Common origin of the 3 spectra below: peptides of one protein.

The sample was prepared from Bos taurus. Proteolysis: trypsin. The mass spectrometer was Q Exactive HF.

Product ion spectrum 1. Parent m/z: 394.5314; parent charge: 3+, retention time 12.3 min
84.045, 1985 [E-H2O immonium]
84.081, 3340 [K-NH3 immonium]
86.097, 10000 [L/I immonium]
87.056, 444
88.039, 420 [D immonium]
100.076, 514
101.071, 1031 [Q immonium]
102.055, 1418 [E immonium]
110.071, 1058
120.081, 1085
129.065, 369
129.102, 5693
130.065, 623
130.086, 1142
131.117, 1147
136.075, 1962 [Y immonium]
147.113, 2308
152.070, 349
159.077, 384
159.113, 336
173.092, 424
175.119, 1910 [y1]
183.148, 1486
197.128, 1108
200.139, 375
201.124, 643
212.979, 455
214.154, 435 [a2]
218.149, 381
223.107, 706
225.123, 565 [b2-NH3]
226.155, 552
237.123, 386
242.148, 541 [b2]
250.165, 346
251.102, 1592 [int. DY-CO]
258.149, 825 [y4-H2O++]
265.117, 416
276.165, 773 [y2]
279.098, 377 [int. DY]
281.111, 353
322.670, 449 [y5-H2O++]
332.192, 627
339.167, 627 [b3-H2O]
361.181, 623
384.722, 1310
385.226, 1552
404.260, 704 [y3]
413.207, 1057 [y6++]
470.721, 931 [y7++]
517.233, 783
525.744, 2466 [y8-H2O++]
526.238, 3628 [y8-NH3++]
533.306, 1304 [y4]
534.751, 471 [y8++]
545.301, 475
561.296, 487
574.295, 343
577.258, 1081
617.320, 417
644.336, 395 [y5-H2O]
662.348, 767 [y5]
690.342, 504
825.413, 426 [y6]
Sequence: LQDYEEKTR
Assignment confidence: 0.99
Also possible: none found

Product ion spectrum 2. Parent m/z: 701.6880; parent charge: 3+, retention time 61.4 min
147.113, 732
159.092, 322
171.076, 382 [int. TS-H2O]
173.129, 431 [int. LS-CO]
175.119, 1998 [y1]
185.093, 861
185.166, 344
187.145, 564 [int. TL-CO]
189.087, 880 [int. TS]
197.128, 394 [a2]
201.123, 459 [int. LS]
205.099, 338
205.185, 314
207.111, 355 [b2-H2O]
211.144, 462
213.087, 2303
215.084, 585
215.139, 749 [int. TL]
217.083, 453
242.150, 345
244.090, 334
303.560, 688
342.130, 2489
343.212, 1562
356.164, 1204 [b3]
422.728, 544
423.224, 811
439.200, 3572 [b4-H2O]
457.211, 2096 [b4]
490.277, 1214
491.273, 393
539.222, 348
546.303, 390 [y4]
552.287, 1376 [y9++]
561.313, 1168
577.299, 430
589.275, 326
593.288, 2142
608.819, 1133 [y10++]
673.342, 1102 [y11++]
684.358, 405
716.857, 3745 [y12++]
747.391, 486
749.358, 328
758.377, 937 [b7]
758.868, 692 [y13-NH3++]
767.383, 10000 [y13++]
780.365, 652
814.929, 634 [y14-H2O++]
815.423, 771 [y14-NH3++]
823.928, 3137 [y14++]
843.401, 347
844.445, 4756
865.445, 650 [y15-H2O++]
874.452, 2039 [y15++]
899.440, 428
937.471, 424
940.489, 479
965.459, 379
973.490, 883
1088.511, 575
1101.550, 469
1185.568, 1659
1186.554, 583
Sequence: [Gln->pyro-Glu]-QLMTLTSELSQARDENKR
Assignment confidence: 0.99
Also possible: none found
Another precursor seems to contribute: DTPDEPWAFPAR, charge 2, m/z 701.32; its peaks: 217.083 is b2, 343.212 is y3, 490.277 is y4, 561.313 is y5, 747.391 is y6, 844.445 is y7, 973.490 is y8, 1088.511 is y9, 1185.568 is y10

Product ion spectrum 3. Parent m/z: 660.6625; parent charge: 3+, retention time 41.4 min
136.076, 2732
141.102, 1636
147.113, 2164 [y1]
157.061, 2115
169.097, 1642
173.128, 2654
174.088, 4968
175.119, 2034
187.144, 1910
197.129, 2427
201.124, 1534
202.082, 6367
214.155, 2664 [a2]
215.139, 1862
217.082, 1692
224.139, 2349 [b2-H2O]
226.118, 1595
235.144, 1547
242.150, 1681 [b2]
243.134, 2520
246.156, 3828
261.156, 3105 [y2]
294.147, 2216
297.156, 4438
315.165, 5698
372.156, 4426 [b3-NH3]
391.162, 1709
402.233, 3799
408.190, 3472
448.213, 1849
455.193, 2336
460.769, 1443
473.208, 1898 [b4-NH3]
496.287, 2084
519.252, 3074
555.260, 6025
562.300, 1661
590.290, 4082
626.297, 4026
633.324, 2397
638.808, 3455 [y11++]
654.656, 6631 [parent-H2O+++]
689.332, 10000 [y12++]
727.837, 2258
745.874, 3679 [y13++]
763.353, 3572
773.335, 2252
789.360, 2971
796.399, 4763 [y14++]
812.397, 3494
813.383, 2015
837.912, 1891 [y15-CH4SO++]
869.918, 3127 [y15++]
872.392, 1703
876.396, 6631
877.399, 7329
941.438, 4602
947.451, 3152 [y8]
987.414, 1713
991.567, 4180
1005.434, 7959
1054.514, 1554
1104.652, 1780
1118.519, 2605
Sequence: QLM[Oxidation]TLTSELSQARDENK
Assignment confidence: 0.99
Also possible: none found
Another precursor seems to contribute: NSLESYAFNM[Oxidation]K, charge 2, m/z 660.30; its peaks: 202.082 is b2, 294.147 is y2, 315.165 is b3, 408.190 is y3, 555.260 is y4, 626.297 is y5, 789.360 is y6, 876.396 is y7, 1005.434 is y8, 1118.519 is y9

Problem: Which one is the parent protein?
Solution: Ezrin (EZR, P31976).

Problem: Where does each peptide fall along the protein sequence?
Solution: LQDYEEKTR (351-359), QLMTLTSELSQARDENK (525-541), QLMTLTSELSQARDENKR (525-542).

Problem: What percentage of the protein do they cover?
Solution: Sequence coverage is 5% (27 of 581 residues).